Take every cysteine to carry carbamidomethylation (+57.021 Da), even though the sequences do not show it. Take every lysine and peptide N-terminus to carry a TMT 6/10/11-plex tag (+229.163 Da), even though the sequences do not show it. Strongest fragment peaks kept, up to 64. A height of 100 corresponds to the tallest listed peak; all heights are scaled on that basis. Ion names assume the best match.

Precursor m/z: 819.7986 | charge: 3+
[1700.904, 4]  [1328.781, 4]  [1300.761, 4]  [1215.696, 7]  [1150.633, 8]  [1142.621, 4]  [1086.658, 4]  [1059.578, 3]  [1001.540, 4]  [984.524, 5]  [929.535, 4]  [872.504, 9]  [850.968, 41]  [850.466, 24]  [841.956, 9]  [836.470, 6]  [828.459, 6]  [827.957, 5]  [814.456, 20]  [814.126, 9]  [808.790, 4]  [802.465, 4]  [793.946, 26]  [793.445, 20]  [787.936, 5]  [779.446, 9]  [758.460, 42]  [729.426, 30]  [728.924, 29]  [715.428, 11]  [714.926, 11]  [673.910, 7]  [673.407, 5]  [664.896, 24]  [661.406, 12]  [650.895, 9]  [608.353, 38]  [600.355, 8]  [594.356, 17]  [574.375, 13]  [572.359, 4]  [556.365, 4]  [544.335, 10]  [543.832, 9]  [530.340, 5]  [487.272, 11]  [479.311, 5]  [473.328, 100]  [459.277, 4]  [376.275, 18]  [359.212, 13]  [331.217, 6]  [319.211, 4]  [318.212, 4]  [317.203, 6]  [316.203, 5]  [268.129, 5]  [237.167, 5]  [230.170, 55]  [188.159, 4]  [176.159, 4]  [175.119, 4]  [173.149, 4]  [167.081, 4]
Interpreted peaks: 376.275 = y1; 473.328 = y2; 237.167 = y2^2; 574.375 = y3; 661.406 = y4; 758.460 = y5; 872.504 = y6; 1001.540 = y7; 359.212 = b1; 487.272 = b2; 600.355 = b3; 479.311 = b4^2; 1086.658 = b5; 543.832 = b5^2; 1215.696 = b6; 608.353 = b6^2; 1328.781 = b7; 664.896 = b7^2; 728.924 = b8^2; 793.445 = b9^2; 850.466 = b10^2; 556.365 = y3-H2O; 984.524 = y7-NH3; 841.956 = b10-NH3^2; 331.217 = a1; 459.277 = a2; 572.359 = a3; 814.126 = prec-NH3^3; 230.170 = cleaved tag; 544.335 = b5^2 iso1; 729.426 = b8^2 iso1; 793.946 = b9^2 iso1; 814.456 = prec-NH3^3 iso1; 850.968 = b10^2 iso1
What it could be:
#1 EQLKEELQENPSTPK	confident
Modified residues: only the fixed ones
Formula: C99[13C]12H184N23[15N]3O35
Share of listed intensity explained: 78%
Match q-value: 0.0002
Residues the ladder does not order: none

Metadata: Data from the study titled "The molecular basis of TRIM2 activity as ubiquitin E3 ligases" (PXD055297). The study's record names Homo sapiens and Mus musculus. Sample details: method: TMT isobaric labelling, high pH reversed-phase fractionation, nanoLC-MS/MS DDA; fraction: fraction 10. The protease used was trypsin. Fragmentation type: HCD.